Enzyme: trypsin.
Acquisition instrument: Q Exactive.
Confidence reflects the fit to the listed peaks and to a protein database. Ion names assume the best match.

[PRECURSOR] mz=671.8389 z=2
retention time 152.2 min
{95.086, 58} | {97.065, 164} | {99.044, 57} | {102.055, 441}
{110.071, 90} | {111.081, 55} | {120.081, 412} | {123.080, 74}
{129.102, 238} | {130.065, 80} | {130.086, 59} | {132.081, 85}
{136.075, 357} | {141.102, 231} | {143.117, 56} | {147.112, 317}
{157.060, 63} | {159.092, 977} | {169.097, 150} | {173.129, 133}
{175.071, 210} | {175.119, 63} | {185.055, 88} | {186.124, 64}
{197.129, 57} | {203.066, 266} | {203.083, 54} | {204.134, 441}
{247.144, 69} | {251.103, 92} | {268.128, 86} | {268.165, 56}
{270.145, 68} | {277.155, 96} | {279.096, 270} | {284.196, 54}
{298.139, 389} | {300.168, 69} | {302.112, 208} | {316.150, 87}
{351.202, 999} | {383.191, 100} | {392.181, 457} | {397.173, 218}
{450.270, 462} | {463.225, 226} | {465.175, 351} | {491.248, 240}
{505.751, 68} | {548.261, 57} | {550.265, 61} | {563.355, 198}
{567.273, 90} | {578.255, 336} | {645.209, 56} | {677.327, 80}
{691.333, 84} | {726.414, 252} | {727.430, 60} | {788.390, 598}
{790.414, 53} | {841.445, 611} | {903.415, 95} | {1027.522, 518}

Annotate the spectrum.
120.081: imm(F) | 129.102: y1-H2O | 130.086: y1-NH3 | 136.075: imm(Y) | 147.112: y1 | 159.092: imm(W) | 175.071: a2 | 185.055: b2-H2O | 186.124: y2-H2O | 203.066: b2 | 204.134: y2 | 247.144: int VF | 251.103: int DY-CO | 277.155: int YL | 279.096: int DY | 298.139: b3-H2O | 300.168: int LW | 302.112: int WD | 316.150: b3 | 351.202: y3 | 392.181: int DYL | 450.270: y4 | 465.175: int WDY | 491.248: int DYLV | 505.751: y8-NH3++ | 563.355: y5 | 578.255: int LWDY | 726.414: y6 | 841.445: y7 | 1027.522: y8

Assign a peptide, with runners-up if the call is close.
- DSLWDYLVFGK: confident, 99%

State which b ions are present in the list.
b2 and b3.

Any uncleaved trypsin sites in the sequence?
The peptide contains none.